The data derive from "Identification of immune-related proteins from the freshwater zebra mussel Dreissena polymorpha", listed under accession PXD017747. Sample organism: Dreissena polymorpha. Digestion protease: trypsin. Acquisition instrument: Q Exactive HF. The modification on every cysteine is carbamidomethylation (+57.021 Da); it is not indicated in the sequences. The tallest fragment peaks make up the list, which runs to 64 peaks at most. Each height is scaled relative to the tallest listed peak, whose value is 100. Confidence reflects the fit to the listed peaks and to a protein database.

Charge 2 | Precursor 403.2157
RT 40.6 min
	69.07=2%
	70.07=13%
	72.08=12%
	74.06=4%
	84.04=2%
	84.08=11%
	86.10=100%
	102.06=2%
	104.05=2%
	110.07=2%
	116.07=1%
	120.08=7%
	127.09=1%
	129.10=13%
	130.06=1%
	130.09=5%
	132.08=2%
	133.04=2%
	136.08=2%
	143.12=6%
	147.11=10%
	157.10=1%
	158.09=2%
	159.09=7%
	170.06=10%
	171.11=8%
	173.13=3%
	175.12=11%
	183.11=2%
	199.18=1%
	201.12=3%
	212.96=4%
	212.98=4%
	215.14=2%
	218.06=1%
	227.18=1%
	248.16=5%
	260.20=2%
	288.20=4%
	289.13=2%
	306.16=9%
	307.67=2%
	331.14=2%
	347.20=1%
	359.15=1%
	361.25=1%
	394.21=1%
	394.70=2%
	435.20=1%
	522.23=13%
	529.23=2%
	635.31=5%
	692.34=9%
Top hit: LGLSEMR - 50% or IGLSEMR - 50%
Matched peaks for the leading candidate:
175.12: y_1
306.16: y_2
435.20: y_3
522.23: y_4
635.31: y_5
692.34: y_6
171.11: b_2
158.09: y_1-NH3
289.13: y_2-NH3
143.12: a_2
394.21: precursor-H2O++
394.70: precursor-NH3++
173.13: int LS-CO
183.11: int LS-H2O
201.12: int LS
84.04: immonium E-H2O
86.10: immonium L/I
102.06: immonium E
104.05: immonium M